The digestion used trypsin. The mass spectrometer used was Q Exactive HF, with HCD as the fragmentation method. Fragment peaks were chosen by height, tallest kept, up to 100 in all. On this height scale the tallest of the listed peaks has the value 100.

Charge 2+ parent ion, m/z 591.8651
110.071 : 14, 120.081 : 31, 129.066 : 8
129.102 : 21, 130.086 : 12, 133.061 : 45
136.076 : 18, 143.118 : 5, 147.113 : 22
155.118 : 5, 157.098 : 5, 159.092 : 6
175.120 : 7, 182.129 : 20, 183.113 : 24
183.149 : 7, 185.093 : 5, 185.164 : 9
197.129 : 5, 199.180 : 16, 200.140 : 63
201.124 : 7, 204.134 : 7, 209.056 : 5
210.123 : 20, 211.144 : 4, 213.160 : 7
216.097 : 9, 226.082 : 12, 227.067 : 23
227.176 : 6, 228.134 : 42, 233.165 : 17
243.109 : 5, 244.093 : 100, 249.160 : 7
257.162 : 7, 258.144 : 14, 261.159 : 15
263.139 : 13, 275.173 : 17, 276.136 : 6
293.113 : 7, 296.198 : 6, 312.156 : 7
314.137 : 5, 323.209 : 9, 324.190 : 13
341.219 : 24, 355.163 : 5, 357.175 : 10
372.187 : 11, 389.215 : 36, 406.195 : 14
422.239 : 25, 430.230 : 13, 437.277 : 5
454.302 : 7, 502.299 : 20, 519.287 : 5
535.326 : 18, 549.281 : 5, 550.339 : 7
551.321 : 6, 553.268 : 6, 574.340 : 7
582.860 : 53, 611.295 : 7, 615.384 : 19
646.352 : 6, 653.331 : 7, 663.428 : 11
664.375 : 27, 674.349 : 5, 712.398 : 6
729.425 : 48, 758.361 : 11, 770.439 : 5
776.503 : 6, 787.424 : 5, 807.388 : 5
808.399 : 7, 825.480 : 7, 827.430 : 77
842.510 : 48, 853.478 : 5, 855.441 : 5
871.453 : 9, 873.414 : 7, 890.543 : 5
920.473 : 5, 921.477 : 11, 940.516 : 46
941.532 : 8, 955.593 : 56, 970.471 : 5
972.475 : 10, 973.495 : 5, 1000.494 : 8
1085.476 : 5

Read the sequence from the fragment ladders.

Charge 2+ and m/z 591.8651 put the neutral mass of the precursor at 1181.716 Da.

Reading the y ions from the C-terminus, with water plus a proton (19.018) as the start:
y1 147.113: +128.095 = K
y2 275.173: +128.060 = Q
y3 389.215: +114.042 = N
y4 502.299: +113.084 = L/I
y5 615.384: +113.085 = L/I
y6 729.425: +114.041 = N
y7 842.510: +113.085 = L/I
y8 955.593: +113.083 = L/I
End of the y ladder to MH+: 227.13 = a gap consistent with A + R, or L/I + N, or Q + V

Starting from a proton (1.007), the b series reads from the N-terminus:
b2 228.134: +227.127 = a gap consistent with A + R, or L/I + N, or Q + V
b3 341.219: +113.085 = L/I
b4 454.302: +113.083 = L/I

The steps fix [227.127]LLNLLNQK, where a mass stands for residues that they leave open. I and L are not distinguished.

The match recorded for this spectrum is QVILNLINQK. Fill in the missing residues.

227.127 Da is QV, whose residues add up to 227.127.
Calculated mass 1181.713 Da; observed 1181.716 Da.

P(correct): 99%
Annotated peaks:
ion	m/z
y1-H2O	129.102
y1-NH3	130.086
y1	147.113
a2	200.140
b2-H2O	210.123
b2	228.134
y2-H2O	257.162
y2-NH3	258.144
y2	275.173
b3-H2O	323.209
b3-NH3	324.190
b3	341.219
y3-NH3	372.187
y3	389.215
b4-NH3	437.277
b4	454.302
y4	502.299
b5-H2O	550.339
b5-NH3	551.321
prec-H2O(2+)	582.860
y5	615.384
y6-NH3	712.398
y6	729.425
b7-H2O	776.503
y7-NH3	825.480
y7	842.510
b8-H2O	890.543
y8	955.593